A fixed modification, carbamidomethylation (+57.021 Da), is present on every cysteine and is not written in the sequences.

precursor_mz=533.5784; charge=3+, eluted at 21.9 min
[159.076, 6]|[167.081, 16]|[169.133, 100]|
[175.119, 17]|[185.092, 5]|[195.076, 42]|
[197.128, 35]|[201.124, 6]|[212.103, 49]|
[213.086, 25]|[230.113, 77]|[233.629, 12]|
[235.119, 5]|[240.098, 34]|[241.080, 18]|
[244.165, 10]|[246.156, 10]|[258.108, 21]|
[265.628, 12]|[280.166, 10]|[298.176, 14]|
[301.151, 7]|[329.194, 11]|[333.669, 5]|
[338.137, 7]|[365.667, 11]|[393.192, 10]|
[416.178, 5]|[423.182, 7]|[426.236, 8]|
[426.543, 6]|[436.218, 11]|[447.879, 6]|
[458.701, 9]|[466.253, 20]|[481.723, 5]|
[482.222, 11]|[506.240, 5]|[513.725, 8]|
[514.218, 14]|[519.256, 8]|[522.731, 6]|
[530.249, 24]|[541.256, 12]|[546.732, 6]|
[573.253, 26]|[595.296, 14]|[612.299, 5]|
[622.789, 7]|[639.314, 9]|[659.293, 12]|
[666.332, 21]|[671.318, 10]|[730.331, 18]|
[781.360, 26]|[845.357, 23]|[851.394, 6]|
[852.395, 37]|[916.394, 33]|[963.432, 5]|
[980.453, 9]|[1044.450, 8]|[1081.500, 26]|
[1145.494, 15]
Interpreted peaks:
  175.119 y1 +R
  246.156 y2 +A
  393.192 y3 +M[+15.9949]
  530.249 y4 +H
  265.628 y4^2
  659.293 y5 +E
  730.331 y6 +A
  365.667 y6^2
  845.357 y7 +D
  423.182 y7^2
  916.394 y8 +A
  458.701 y8^2
  1044.450 y9 +Q
  522.731 y9^2
  1145.494 y10 +T
  573.253 y10^2
  622.789 y11^2 +V
  671.318 y12^2 +P
  447.879 y12^3
  258.108 b2 +QE
  329.194 y3-CH4SO
  466.253 y4-CH4SO
  233.629 y4-CH4SO^2
  595.296 y5-CH4SO
  666.332 y6-CH4SO
  333.669 y6-CH4SO^2
  781.360 y7-CH4SO
  852.395 y8-CH4SO
  980.453 y9-CH4SO
  513.725 y9-H2O^2
  514.218 y9-NH3^2
  1081.500 y10-CH4SO
  541.256 y10-CH4SO^2
  639.314 y12-CH4SO^2
  240.098 b2-H2O
  241.080 b2-NH3
  338.137 b3-NH3
  436.218 b4-H2O
  851.394 b8-H2O
  230.113 a2
  169.133 internal PV-CO
  197.128 internal PV
  201.124 internal VT
  280.166 internal PVT-H2O
  298.176 internal PVT
  301.151 internal TQA
  416.178 internal TQAD
  426.236 internal PVTQ
  612.299 internal PVTQAD
Candidate peptides:
  QEPVTQADAEHM[+15.9949]AR | 99%
Modifications: oxidation on M12
Elemental formula: C64H103N21O25S
Monoisotopic mass: 1597.7155 Da
Precursor mass error: -1.3 ppm
Intensity explained: 80%
Bond coverage: 12 of 13
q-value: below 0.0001
Protein match: Cysteine synthase (cysM, Q1LQF9)
Location: 246-259

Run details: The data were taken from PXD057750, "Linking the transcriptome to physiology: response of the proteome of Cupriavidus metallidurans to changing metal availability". In terms of species, the sample is from Cupriavidus metallidurans CH34. The sample: medium: Tris-buffered mineral salt medium with sodium gluconate. The protease here was trypsin. The mass spectrometer used was Orbitrap Exploris 480, with HCD as the fragmentation method.